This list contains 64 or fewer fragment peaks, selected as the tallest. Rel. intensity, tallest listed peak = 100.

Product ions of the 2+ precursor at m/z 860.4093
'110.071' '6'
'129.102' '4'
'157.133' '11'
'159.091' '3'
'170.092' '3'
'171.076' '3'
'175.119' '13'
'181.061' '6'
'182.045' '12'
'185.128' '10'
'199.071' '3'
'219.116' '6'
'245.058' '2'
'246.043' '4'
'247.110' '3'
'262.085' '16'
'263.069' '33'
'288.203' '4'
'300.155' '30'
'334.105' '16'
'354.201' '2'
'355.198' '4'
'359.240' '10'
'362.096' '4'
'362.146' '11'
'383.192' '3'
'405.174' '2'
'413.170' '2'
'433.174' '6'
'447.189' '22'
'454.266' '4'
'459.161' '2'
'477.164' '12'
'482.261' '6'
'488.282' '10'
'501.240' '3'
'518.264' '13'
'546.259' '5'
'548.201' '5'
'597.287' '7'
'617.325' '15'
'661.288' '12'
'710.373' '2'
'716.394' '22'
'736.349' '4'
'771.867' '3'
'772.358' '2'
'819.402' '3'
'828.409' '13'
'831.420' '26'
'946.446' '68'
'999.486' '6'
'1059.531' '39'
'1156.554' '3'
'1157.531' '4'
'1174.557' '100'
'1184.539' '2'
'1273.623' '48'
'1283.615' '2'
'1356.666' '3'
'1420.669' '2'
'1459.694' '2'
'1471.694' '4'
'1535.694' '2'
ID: LADM[Oxidation]VDIDDVEEALR, probability 0.99
Modifications: oxidation on M4 | Molecular formula: C71H118N18O29S | Calculated monoisotopic mass: 1718.8033 Da | Share of listed intensity explained: 82% | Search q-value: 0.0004 | Taxon: Saccharomyces cerevisiae
Fragment annotation:
mz,ion
157.133,a2
175.119,y1
185.128,b2
219.116,int M[Oxidation]V-CO
247.110,int M[Oxidation]V
263.069,int DM[Oxidation]
288.203,y2
300.155,b3
334.105,int ADM[Oxidation]
359.240,y3
383.192,b4-CH4SO
433.174,int ADM[Oxidation]V
447.189,b4
477.164,int DM[Oxidation]VD
482.261,b5-CH4SO
488.282,y4
518.264,a5
546.259,b5
597.287,b6-CH4SO
617.325,y5
661.288,b6
710.373,b7-CH4SO
716.394,y6
828.409,parent-CH4SO²⁺
831.420,y7
946.446,y8
1059.531,y9
1156.554,y10-H2O
1157.531,y10-NH3
1174.557,y10
1273.623,y11
1356.666,y12-CH4SO
1420.669,y12
1471.694,y13-CH4SO
1535.694,y13

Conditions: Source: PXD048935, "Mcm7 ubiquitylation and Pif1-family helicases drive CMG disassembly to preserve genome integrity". organism=Saccharomyces cerevisiae. The study asks which proteins partner with the F-box protein Dia2 of the SCF-Dia2 ubiquitin ligase in budding yeast, and which partners depend on the Dia2 TPR domain. Protein A-tagged Dia2 or Dia2∆TPR was immunoprecipitated from S-phase cell extracts. Controls were TAP tag alone and TAP-tagged Sld5 of the CMG helicase. IgG bead immunoprecipitation from S-phase yeast extracts; SDS-PAGE on 4-12% Bis-Tris gels; each lane cut into 40 slices, trypsin digested (GeLC40); LC-MS/MS on Orbitrap Exploris 480; Scaffold analysis. Enzyme: trypsin. What were the spectra measured on? Orbitrap Exploris 480.